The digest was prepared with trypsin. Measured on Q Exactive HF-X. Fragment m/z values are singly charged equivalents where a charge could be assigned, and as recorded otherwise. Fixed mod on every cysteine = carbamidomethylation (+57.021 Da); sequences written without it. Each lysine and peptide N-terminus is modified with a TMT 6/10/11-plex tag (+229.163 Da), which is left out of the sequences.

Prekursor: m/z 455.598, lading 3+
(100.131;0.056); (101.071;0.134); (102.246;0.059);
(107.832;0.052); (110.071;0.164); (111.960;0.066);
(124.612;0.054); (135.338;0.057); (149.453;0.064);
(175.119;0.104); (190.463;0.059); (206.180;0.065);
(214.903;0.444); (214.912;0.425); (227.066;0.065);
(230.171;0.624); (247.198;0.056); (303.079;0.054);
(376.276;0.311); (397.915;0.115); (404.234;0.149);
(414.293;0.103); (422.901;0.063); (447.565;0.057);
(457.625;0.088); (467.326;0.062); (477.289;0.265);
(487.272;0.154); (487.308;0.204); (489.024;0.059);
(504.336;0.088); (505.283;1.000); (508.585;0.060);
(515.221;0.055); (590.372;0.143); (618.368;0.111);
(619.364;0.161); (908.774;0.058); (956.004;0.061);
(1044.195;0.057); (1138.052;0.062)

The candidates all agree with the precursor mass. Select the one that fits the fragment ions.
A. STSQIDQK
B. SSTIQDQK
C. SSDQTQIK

Option B.

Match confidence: firm
Interpreted peaks:
m/z 376.276: y1 +K
m/z 504.336: y2 +Q
m/z 619.364: y3 +D
m/z 404.234: b2 +SS
m/z 505.283: b3 +T
m/z 618.368: b4 +I
m/z 487.308: y2-NH3
m/z 487.272: b3-H2O
m/z 477.289: a3
m/z 590.372: a4
m/z 101.071: imm(Q)
m/z 230.171: intact tag